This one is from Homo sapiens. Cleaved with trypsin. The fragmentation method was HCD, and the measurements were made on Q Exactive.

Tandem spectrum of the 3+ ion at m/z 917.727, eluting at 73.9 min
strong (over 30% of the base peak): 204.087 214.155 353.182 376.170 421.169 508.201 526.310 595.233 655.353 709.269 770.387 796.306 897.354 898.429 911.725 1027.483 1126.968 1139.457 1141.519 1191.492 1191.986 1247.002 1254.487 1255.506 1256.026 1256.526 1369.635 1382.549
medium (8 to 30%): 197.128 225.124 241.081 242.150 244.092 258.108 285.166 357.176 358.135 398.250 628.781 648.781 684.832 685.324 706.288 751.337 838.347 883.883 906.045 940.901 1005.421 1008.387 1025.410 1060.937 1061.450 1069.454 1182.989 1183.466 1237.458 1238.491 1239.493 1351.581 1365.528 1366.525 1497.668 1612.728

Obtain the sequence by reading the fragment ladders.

Since the precursor at m/z 917.727 has charge 3+, its neutral mass is 2750.159 Da.

Series: y; read from: C-terminus; start: water plus a proton (19.018):
y? 421.169: +402.151 = an unresolved gap
y? 508.201: +87.032 = S
y? 595.233: +87.032 = S
y? 709.269: +114.036 = N
y? 796.306: +87.037 = S
y? 897.354: +101.048 = T
y? 1025.410: +128.056 = Q
y? 1139.457: +114.047 = N
y? 1254.487: +115.030 = D
y? 1382.549: +128.062 = Q
Subtract the last y ion from the whole peptide (MH+): 1368.62 = an unresolved gap

b ions: N-terminus first, starting mass one proton (1.007):
b2 285.166: +284.159 = maybe Q + R; order not shown
b3 398.250: +113.084 = L/I
b4 526.310: +128.060 = Q
b5 655.353: +129.043 = E
b6 770.387: +115.034 = D
b7 898.429: +128.042 = Q
b8 1027.483: +129.054 = E
b9 1141.519: +114.036 = N
b11 1369.635: +228.116 = maybe D + L/I, or E + V; order not shown
b13 1612.728: +243.093 = maybe D + Q, or E + N, or G + W; order not shown

Partial sequence: [gap 284.159]LQEDQEN[gap 228.116]QDNQTSNSS[gap 402.151]. Mass does not tell L from I, so L stands for either.

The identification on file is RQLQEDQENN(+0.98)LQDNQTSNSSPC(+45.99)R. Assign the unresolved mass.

284.159 = RQ (calculated 284.160)
228.116 = N(+0.98)L (calculated 228.111)
402.151 = PC(+45.99)R (calculated 402.151)
Its calculated mass is 2750.162 Da, and the precursor gives 2750.159.

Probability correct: 90%
Could also be: RQLQEDQEN(+0.98)NLQDNQTSNSSPC(+45.99)R - 5%
Peak identities (first sequence): 421.17 (y3); 508.20 (y4); 595.23 (y5); 709.27 (y6); 796.31 (y7); 897.35 (y8); 1025.41 (y9); 1139.46 (y10); 1254.49 (y11); 1382.55 (y12); 285.17 (b2); 398.25 (b3); 526.31 (b4); 655.35 (b5); 770.39 (b6); 898.43 (b7); 1027.48 (b8); 1141.52 (b9); 628.78 (b10^2); 1369.64 (b11); 685.32 (b11^2); 1612.73 (b13); 1008.39 (y9-17); 1237.46 (y11-17); 1365.53 (y12-17); 911.73 (parent-18^3); 214.16 (QL-28 internal); 242.15 (QL internal); 244.09 (DQ internal); 258.11 (QE internal); 357.18 (N(+0.98)LQ internal); 358.14 (QDN internal); 1366.53 (y12-17+i)